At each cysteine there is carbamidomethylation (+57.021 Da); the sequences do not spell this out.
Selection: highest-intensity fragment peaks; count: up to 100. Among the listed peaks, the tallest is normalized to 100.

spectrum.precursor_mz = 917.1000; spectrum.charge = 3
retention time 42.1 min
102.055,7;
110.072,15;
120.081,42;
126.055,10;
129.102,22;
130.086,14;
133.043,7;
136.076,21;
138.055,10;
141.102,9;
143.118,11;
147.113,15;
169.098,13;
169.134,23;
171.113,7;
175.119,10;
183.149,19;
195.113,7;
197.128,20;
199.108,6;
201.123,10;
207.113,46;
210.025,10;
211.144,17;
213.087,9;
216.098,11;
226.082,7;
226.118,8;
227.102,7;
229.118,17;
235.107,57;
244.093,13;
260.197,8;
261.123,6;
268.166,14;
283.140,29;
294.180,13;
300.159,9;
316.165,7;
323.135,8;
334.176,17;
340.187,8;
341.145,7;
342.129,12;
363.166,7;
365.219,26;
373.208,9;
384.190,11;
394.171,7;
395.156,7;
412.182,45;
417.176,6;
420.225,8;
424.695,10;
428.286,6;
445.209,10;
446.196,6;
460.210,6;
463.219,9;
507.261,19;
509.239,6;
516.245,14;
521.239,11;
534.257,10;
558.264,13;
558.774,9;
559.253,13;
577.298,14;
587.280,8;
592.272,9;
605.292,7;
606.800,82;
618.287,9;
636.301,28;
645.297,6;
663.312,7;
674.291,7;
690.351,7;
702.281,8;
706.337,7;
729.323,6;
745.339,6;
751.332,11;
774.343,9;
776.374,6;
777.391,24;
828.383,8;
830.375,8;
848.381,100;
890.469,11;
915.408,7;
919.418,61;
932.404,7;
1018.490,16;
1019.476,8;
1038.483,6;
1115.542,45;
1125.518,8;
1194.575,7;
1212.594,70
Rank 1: SFVEAAGTTNFPANEPPVAPDESCLK isolated at M+1
Chance of being right: 90%
Mods: only the fixed ones
Molecular formula: C120H182N30O42S
Share of listed intensity explained: 74%
Bond coverage: 17 of 25
Species: Homo sapiens
Observed mass: 2748.278 Da (M+1 peak)
Order taken from the database: S1-F2, G7-F11, P12-E15
Matched peaks: 102.055: immonium E; 120.081: immonium F; 129.102: y1-H2O; 130.086: y1-NH3; 133.043: immonium C(cam); 141.102: internal-PA-CO; 143.118: internal-VA-CO; 147.113: y1; 169.098: internal-PA; 169.134: internal-PV-CO; 171.113: internal-VA; 195.113: internal-PP; 197.128: internal-PV; 199.108: internal-EP-CO; 201.123: internal-VE-CO; 207.113: a2; 213.087: internal-PD; 216.098: internal-TN; 226.082: internal-NE-H2O; 227.102: internal-EP; 229.118: internal-VE; 235.107: b2; 244.093: internal-NE; 260.197: y2; 268.166: internal-PVA; 283.140: internal-PAN; 294.180: internal-PPV; 316.165: b3-H2O; 323.135: internal-NEP-H2O; 334.176: b3; 341.145: internal-NEP; 342.129: internal-PDE; 363.166: internal-TNF; 365.219: internal-PPVA; 412.182: internal-PANE; 420.225: y3; 424.695: y7++; 445.209: b4-H2O; 460.210: y8++; 463.219: b4; 507.261: y4; 516.245: b5-H2O; 534.257: b5; 577.298: a6; 587.280: b6-H2O; 605.292: b6; 606.800: y11++; 618.287: y5-H2O; 636.301: y5; 702.281: internal-PDESCL; 751.332: y6; 830.375: y7-H2O; 848.381: y7; 919.418: y8; 1018.490: y9; 1115.542: y10; 1125.518: b11; 1194.575: y11-H2O; 1212.594: y11

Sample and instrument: Sampled organism(s): Homo sapiens. Sample details: material: ejaculated spermatozoa. The sample was digested using trypsin. Peptides were fragmented with HCD.